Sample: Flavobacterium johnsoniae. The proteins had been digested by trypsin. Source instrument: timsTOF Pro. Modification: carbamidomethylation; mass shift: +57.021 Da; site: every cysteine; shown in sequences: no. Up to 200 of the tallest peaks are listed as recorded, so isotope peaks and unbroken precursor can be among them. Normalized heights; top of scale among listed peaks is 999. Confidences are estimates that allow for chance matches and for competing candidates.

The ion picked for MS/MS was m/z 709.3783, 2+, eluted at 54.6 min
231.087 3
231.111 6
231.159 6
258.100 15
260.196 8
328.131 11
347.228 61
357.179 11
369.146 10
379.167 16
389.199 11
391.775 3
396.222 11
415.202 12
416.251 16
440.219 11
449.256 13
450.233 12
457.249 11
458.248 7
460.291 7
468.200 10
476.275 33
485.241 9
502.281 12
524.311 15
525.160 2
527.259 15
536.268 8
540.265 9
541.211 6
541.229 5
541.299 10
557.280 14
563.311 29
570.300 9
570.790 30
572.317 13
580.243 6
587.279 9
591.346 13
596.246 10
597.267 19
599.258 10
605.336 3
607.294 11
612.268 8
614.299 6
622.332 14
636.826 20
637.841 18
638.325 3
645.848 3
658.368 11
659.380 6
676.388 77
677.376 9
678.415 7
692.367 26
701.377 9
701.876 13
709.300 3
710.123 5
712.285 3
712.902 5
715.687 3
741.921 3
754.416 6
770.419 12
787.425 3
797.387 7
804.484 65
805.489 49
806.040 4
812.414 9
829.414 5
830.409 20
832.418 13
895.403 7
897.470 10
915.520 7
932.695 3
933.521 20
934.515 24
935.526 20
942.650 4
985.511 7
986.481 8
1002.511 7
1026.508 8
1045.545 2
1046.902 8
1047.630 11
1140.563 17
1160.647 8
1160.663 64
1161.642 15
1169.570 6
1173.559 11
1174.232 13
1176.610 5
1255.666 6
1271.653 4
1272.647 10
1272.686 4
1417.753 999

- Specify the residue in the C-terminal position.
  Residue: lysine (K).

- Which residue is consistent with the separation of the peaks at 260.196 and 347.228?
  A residue mass of 87.032, that of serine (S), matches the observed gap of 87.032.

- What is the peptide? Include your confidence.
  1. GAENLEKSLESLK	confident

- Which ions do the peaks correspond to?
  1417.753 p, 676.388 y(6), 804.484 y(7), 1160.663 y(10), 347.228 y(3), 805.489 y(7) 13C, 476.275 y(4), 570.790 b(11)-H2O(2+), 933.521 y(8), 636.826 y(11)-NH3(2+), 1140.563 b(11)-H2O, 527.259 b(10)-H2O(2+), 572.317 y(10)-NH3(2+), 415.202 b(8)(2+), 357.179 ENL internal, 658.368 y(6)-H2O, 1272.647 y(11)-NH3, 468.200 b(5)-NH3, 485.241 b(5), 260.196 y(2), 536.268 b(10)(2+), 915.520 y(8)-H2O, 829.414 b(8), 1271.653 b(12)

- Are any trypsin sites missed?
  1, on the C-terminal side of K7.

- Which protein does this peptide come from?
  Chemotaxis protein MotB (SAMN05444388_11065, A0A1M5SNU0), residues 82 to 94; it is shared, with other genes numbering 1.